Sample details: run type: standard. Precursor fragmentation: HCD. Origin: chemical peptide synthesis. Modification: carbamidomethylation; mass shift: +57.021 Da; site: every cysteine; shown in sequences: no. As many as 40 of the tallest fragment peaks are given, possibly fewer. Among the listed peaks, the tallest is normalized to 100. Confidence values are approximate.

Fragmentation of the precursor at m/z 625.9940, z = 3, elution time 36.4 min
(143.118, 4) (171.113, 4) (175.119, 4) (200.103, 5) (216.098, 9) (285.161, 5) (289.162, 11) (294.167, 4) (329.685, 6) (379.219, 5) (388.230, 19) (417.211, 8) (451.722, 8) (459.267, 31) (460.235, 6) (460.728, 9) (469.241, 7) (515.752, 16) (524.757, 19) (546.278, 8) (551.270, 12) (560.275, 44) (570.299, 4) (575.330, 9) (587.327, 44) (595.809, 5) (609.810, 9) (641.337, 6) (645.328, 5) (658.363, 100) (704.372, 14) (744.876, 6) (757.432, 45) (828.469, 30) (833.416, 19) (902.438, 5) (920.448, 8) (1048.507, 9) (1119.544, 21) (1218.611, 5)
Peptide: FRSLAEESQAVAQAVNR
Reliability: confident
Other contenders: -
Theoretical neutral mass: 1874.9599 Da; Precursor error: +0.2 ppm; Explained intensity: 95%; Neutral mass: 1874.960 Da; Order not fixed by the main ion series: F1-A5
Explained peaks: int(AV-CO) at 143.118, int(AV) at 171.113, y1 at 175.119, int(QA) at 200.103, int(SQ) at 216.098, y2 at 289.162, y5²⁺ at 294.167, y6²⁺ at 329.685, y7²⁺ at 379.219, y3 at 388.230, b7²⁺ at 417.211, b8-H2O²⁺ at 451.722, y4 at 459.267, b8²⁺ at 460.728, b9-H2O²⁺ at 515.752, b9²⁺ at 524.757, b10-H2O²⁺ at 551.270, b10²⁺ at 560.275, y5-NH3 at 570.299, b5 at 575.330, y5 at 587.327, b11²⁺ at 609.810, y6-NH3 at 641.337, b12²⁺ at 645.328, y6 at 658.363, b6 at 704.372, b14²⁺ at 744.876, y7 at 757.432, y8 at 828.469, b7 at 833.416, b8-H2O at 902.438, b8 at 920.448, b9 at 1048.507, b10 at 1119.544, b11 at 1218.611